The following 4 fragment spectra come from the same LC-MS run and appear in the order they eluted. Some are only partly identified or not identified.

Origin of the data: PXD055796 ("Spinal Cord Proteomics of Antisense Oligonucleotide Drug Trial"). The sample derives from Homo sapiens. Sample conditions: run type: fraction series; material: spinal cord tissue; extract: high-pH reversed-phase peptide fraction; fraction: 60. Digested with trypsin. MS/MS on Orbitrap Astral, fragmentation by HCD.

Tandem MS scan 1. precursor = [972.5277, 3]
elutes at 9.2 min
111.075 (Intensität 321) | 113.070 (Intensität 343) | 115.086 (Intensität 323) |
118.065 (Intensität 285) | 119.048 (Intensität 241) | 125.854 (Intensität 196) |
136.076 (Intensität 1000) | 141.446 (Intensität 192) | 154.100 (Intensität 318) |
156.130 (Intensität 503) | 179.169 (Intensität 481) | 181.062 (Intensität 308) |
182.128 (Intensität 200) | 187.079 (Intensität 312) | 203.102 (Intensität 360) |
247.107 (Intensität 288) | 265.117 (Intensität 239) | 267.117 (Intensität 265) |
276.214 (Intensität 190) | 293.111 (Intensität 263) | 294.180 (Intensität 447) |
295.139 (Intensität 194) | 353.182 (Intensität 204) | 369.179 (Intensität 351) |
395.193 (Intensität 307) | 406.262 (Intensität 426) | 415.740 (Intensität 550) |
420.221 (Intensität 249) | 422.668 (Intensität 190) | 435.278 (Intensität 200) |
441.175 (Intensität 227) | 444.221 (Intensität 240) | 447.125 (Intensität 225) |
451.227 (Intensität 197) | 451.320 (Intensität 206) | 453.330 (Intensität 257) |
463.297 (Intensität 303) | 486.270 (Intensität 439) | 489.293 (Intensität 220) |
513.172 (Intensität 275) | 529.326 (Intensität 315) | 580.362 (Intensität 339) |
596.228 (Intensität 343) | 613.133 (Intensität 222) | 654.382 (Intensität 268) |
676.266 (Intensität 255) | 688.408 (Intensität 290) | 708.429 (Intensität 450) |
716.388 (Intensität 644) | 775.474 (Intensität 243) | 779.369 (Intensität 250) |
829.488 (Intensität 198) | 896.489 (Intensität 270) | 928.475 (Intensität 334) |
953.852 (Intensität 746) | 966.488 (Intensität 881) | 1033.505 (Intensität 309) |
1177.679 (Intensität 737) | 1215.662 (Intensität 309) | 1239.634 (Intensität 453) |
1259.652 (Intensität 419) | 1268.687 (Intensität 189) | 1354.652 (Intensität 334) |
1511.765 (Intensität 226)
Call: no reliable match

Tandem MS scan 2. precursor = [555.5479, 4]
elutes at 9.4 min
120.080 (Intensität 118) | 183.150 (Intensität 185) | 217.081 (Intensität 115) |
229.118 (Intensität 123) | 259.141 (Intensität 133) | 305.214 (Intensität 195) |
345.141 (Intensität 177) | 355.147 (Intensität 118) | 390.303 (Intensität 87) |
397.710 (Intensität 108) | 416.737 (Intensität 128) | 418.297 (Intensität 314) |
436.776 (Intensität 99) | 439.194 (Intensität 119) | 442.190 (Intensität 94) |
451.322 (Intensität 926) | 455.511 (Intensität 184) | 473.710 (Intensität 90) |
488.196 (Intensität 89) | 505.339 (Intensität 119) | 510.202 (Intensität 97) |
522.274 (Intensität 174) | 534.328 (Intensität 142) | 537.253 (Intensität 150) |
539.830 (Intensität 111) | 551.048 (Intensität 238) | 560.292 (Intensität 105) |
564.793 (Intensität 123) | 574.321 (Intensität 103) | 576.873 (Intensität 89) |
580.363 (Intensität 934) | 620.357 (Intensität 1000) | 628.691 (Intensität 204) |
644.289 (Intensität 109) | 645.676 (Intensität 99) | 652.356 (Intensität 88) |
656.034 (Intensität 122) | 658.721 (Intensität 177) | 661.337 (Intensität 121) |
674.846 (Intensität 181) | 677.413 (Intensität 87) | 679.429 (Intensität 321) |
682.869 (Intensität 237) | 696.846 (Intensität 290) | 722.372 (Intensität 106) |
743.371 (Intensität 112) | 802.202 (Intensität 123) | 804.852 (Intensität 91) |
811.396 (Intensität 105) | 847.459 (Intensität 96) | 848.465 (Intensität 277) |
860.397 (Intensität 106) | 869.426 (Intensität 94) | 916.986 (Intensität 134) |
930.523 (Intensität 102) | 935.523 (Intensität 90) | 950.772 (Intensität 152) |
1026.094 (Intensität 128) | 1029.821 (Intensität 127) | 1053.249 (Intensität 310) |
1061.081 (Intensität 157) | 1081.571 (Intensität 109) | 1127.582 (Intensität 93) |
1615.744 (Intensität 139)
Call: (tmtpro)-LSDLDSETRSMVEK(tmtpro) with an M+1 precursor [90%]
Fragment assignments:
120.080 (Intensität 118) ? | 183.150 (Intensität 185) ? | 217.081 (Intensität 115) int(SE) |
229.118 (Intensität 123) int(DL) | 259.141 (Intensität 133) ? | 305.214 (Intensität 195) whole tag |
345.141 (Intensität 177) ? | 355.147 (Intensität 118) ? | 390.303 (Intensität 87) a1 |
397.710 (Intensität 108) ? | 416.737 (Intensität 128) ? | 418.297 (Intensität 314) b1 |
436.776 (Intensität 99) ? | 439.194 (Intensität 119) ? | 442.190 (Intensität 94) ? |
451.322 (Intensität 926) y1 | 455.511 (Intensität 184) ? | 473.710 (Intensität 90) ? |
488.196 (Intensität 89) ? | 505.339 (Intensität 119) b2 | 510.202 (Intensität 97) ? |
522.274 (Intensität 174) ? | 534.328 (Intensität 142) ? | 537.253 (Intensität 150) ? |
539.830 (Intensität 111) ? | 551.048 (Intensität 238) parent-NH3(4+) | 560.292 (Intensität 105) ? |
564.793 (Intensität 123) ? | 574.321 (Intensität 103) ? | 576.873 (Intensität 89) ? |
580.363 (Intensität 934) y2 | 620.357 (Intensität 1000) b3 | 628.691 (Intensität 204) ? |
644.289 (Intensität 109) ? | 645.676 (Intensität 99) ? | 652.356 (Intensität 88) b9-H2O(2+) |
656.034 (Intensität 122) ? | 658.721 (Intensität 177) ? | 661.337 (Intensität 121) b9(2+) |
674.846 (Intensität 181) ? | 677.413 (Intensität 87) ? | 679.429 (Intensität 321) y3 |
682.869 (Intensität 237) ? | 696.846 (Intensität 290) ? | 722.372 (Intensität 106) ? |
743.371 (Intensität 112) y10(2+) | 802.202 (Intensität 123) ? | 804.852 (Intensität 91) ? |
811.396 (Intensität 105) b12-NH3(2+) | 847.459 (Intensität 96) ? | 848.465 (Intensität 277) b5 |
860.397 (Intensität 106) ? | 869.426 (Intensität 94) ? | 916.986 (Intensität 134) ? |
930.523 (Intensität 102) ? | 935.523 (Intensität 90) ? | 950.772 (Intensität 152) ? |
1026.094 (Intensität 128) ? | 1029.821 (Intensität 127) ? | 1053.249 (Intensität 310) ? |
1061.081 (Intensität 157) ? | 1081.571 (Intensität 109) ? | 1127.582 (Intensität 93) ? |
1615.744 (Intensität 139) ?

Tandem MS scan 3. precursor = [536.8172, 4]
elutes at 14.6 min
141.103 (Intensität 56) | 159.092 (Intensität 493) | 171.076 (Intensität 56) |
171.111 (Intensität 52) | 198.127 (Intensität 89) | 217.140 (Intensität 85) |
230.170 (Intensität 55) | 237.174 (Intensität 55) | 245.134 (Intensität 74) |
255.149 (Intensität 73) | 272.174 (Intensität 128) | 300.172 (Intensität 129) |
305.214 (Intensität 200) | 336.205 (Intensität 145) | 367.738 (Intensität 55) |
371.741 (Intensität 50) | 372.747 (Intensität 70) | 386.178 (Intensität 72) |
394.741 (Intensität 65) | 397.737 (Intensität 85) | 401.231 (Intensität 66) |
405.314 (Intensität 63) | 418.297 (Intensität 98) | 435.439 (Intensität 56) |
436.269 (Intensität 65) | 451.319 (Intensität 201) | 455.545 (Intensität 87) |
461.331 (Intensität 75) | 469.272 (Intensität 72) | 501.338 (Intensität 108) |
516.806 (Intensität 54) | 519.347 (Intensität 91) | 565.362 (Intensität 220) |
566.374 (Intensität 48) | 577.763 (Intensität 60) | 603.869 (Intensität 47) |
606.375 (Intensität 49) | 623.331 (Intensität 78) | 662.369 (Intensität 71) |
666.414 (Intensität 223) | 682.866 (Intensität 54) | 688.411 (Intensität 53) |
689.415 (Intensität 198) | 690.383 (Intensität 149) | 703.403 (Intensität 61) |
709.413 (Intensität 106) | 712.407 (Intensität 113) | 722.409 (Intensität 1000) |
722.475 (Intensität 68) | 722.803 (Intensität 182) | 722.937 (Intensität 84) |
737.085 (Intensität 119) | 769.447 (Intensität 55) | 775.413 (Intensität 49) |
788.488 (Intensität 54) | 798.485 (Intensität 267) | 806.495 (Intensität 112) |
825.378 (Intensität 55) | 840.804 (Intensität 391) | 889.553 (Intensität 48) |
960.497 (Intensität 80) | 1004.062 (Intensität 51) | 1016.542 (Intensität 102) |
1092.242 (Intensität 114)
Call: (tmtpro)-LTSTVMLWLQTNK(tmtpro) with an M+1 precursor [99%]
Fragment assignments:
141.103 (Intensität 56) ? | 159.092 (Intensität 493) immonium W | 171.076 (Intensität 56) ? |
171.111 (Intensität 52) ? | 198.127 (Intensität 89) ? | 217.140 (Intensität 85) ? |
230.170 (Intensität 55) ? | 237.174 (Intensität 55) ? | 245.134 (Intensität 74) ? |
255.149 (Intensität 73) ? | 272.174 (Intensität 128) ? | 300.172 (Intensität 129) ? |
305.214 (Intensität 200) whole tag | 336.205 (Intensität 145) ? | 367.738 (Intensität 55) ? |
371.741 (Intensität 50) ? | 372.747 (Intensität 70) ? | 386.178 (Intensität 72) ? |
394.741 (Intensität 65) ? | 397.737 (Intensität 85) y4(2+) | 401.231 (Intensität 66) ? |
405.314 (Intensität 63) ? | 418.297 (Intensität 98) b1 | 435.439 (Intensität 56) ? |
436.269 (Intensität 65) ? | 451.319 (Intensität 201) y1 | 455.545 (Intensität 87) ? |
461.331 (Intensität 75) ? | 469.272 (Intensität 72) ? | 501.338 (Intensität 108) b2-H2O |
516.806 (Intensität 54) ? | 519.347 (Intensität 91) b2 | 565.362 (Intensität 220) y2 |
566.374 (Intensität 48) ? | 577.763 (Intensität 60) ? | 603.869 (Intensität 47) y7(2+) |
606.375 (Intensität 49) b3 | 623.331 (Intensität 78) ? | 662.369 (Intensität 71) ? |
666.414 (Intensität 223) y3 | 682.866 (Intensität 54) ? | 688.411 (Intensität 53) ? |
689.415 (Intensität 198) b4-H2O | 690.383 (Intensität 149) ? | 703.403 (Intensität 61) ? |
709.413 (Intensität 106) ? | 712.407 (Intensität 113) ? | 722.409 (Intensität 1000) ? |
722.475 (Intensität 68) ? | 722.803 (Intensität 182) ? | 722.937 (Intensität 84) ? |
737.085 (Intensität 119) ? | 769.447 (Intensität 55) y10(2+) | 775.413 (Intensität 49) ? |
788.488 (Intensität 54) b5-H2O | 798.485 (Intensität 267) ? | 806.495 (Intensität 112) b5 |
825.378 (Intensität 55) ? | 840.804 (Intensität 391) ? | 889.553 (Intensität 48) y5-H2O |
960.497 (Intensität 80) ? | 1004.062 (Intensität 51) ? | 1016.542 (Intensität 102) ? |
1092.242 (Intensität 114) ?

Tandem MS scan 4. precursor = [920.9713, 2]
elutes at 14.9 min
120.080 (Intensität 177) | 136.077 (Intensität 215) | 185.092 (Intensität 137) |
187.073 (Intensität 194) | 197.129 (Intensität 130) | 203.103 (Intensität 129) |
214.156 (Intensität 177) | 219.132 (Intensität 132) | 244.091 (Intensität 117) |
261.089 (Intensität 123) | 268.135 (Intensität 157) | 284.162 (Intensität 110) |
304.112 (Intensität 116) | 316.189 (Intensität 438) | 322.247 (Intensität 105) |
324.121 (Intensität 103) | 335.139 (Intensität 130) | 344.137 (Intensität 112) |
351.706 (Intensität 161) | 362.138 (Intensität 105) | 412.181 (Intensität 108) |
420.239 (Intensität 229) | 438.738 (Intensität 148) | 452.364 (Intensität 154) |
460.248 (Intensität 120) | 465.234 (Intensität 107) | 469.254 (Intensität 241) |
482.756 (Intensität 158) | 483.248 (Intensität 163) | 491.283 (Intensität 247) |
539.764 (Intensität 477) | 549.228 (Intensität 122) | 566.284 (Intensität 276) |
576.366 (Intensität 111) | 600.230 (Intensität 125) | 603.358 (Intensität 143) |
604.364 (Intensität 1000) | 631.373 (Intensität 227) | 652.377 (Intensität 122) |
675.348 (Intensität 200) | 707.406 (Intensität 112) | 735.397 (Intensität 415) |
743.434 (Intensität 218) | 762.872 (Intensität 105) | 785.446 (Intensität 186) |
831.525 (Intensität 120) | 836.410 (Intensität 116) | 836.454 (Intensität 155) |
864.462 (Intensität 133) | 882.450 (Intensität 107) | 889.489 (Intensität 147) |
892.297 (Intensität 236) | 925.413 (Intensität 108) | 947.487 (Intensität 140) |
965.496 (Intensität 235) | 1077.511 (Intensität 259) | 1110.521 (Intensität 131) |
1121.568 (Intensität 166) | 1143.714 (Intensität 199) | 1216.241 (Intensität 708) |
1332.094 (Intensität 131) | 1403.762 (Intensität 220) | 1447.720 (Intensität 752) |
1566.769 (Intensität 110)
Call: (tmtpro)-DAIMETMADQIVTV [99%]
Fragment assignments:
120.080 (Intensität 177) ? | 136.077 (Intensität 215) ? | 185.092 (Intensität 137) ? |
187.073 (Intensität 194) ? | 197.129 (Intensität 130) ? | 203.103 (Intensität 129) ? |
214.156 (Intensität 177) ? | 219.132 (Intensität 132) y2 | 244.091 (Intensität 117) ? |
261.089 (Intensität 123) ? | 268.135 (Intensität 157) ? | 284.162 (Intensität 110) ? |
304.112 (Intensität 116) ? | 316.189 (Intensität 438) ? | 322.247 (Intensität 105) ? |
324.121 (Intensität 103) ? | 335.139 (Intensität 130) ? | 344.137 (Intensität 112) ? |
351.706 (Intensität 161) ? | 362.138 (Intensität 105) int(MET) | 412.181 (Intensität 108) ? |
420.239 (Intensität 229) b1 | 438.738 (Intensität 148) ? | 452.364 (Intensität 154) ? |
460.248 (Intensität 120) ? | 465.234 (Intensität 107) ? | 469.254 (Intensität 241) ? |
482.756 (Intensität 158) ? | 483.248 (Intensität 163) ? | 491.283 (Intensität 247) b2 |
539.764 (Intensität 477) ? | 549.228 (Intensität 122) ? | 566.284 (Intensität 276) ? |
576.366 (Intensität 111) a3 | 600.230 (Intensität 125) ? | 603.358 (Intensität 143) ? |
604.364 (Intensität 1000) b3 | 631.373 (Intensität 227) ? | 652.377 (Intensität 122) ? |
675.348 (Intensität 200) ? | 707.406 (Intensität 112) a4 | 735.397 (Intensität 415) b4 |
743.434 (Intensität 218) ? | 762.872 (Intensität 105) ? | 785.446 (Intensität 186) ? |
831.525 (Intensität 120) ? | 836.410 (Intensität 116) ? | 836.454 (Intensität 155) a5 |
864.462 (Intensität 133) b5 | 882.450 (Intensität 107) ? | 889.489 (Intensität 147) ? |
892.297 (Intensität 236) ? | 925.413 (Intensität 108) ? | 947.487 (Intensität 140) b6-H2O |
965.496 (Intensität 235) b6 | 1077.511 (Intensität 259) ? | 1110.521 (Intensität 131) ? |
1121.568 (Intensität 166) ? | 1143.714 (Intensität 199) ? | 1216.241 (Intensität 708) ? |
1332.094 (Intensität 131) ? | 1403.762 (Intensität 220) ? | 1447.720 (Intensität 752) ? |
1566.769 (Intensität 110) ?